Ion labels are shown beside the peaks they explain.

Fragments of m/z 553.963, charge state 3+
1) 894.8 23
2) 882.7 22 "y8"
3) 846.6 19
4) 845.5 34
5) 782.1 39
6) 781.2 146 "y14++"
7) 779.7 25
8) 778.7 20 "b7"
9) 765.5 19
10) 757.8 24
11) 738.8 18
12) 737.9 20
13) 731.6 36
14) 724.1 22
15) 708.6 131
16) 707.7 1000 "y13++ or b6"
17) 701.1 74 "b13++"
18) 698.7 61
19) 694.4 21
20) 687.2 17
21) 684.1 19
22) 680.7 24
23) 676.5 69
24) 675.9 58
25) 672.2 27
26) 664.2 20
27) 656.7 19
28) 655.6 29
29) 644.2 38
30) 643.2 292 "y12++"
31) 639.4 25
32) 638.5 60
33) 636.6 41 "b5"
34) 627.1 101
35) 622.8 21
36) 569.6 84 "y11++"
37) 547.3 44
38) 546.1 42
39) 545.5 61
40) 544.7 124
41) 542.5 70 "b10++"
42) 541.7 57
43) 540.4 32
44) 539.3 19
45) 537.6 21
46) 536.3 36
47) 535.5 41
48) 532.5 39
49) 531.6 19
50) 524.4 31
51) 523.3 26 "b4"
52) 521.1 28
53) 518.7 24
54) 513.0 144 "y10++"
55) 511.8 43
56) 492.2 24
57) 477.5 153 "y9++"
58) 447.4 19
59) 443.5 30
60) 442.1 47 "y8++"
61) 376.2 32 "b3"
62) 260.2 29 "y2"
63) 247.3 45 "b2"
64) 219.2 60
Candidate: VFEFLAAPHATTDIK - confident
Mods: none
Monoisotopic mass: 1658.8668 Da
Matched intensity: 55%
Bonds covered: 9 of 14
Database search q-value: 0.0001
Measured neutral mass: 1658.867 Da
Residues the ladder does not order: P8-A10, T11-D13, I14-K15

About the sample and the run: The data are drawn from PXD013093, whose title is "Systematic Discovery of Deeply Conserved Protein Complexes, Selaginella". Sampled organism(s): Selaginella moellendorffii. Sample conditions: run type: fraction series; material: green tissue; extract: native protein extract, size exclusion chromatography; fraction: SEC fraction 20. The protease used was trypsin. Spectrometer: Orbitrap Fusion Lumos. Fragment m/z values are accurate only to about 0.5.